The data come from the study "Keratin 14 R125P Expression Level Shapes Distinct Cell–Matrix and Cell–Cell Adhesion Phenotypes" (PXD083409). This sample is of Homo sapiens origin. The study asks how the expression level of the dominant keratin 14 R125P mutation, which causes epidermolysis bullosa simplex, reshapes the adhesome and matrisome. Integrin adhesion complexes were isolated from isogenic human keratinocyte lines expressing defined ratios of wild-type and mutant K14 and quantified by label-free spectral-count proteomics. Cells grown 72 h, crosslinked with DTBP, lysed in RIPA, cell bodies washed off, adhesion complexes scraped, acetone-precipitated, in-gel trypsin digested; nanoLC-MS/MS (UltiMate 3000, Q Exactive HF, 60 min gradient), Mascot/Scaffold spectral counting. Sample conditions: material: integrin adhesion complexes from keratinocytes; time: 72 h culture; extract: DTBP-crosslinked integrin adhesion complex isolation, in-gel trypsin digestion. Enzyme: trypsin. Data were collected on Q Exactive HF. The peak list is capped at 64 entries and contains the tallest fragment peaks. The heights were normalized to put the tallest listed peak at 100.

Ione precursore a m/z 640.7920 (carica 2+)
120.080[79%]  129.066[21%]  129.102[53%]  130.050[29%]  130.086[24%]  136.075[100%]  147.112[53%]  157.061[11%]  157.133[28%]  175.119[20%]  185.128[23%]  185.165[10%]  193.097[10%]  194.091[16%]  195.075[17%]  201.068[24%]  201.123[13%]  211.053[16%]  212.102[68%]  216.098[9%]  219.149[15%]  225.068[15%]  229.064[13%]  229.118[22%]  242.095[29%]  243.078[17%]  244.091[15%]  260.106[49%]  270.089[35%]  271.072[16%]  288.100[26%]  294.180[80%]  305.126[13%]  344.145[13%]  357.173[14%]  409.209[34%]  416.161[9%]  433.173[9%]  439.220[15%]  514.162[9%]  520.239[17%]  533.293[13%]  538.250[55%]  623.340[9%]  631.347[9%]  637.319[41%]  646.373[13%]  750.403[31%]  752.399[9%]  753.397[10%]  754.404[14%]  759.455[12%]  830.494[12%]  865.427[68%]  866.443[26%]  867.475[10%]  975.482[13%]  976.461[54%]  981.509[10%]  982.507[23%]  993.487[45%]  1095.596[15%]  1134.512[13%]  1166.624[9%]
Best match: [Acetyl]-NMQDLVEDFK
Estimated confidence: 0.70
Next best: other (prob. 0.30)
Precursor neutral mass: 1279.569 Da
Fragment ions:
mz,ion
120.08,F immonium
129.07,a1+
129.10,y1-H2O+
130.09,y1-NH3+
147.11,y1+
157.06,b1+
201.12,internal DL-CO
216.10,internal QD-CO
229.12,internal DL
244.09,internal QD
260.11,a2+
270.09,b2-H2O+
271.07,b2-NH3+
288.10,b2+
294.18,y2+
344.15,internal VED
357.17,internal QDL
409.21,y3+
416.16,b3+
514.16,b4-NH3+
520.24,y4-H2O+
538.25,y4+
637.32,y5+
750.40,y6+
865.43,y7+
975.48,y8-H2O+
976.46,y8-NH3+
993.49,y8+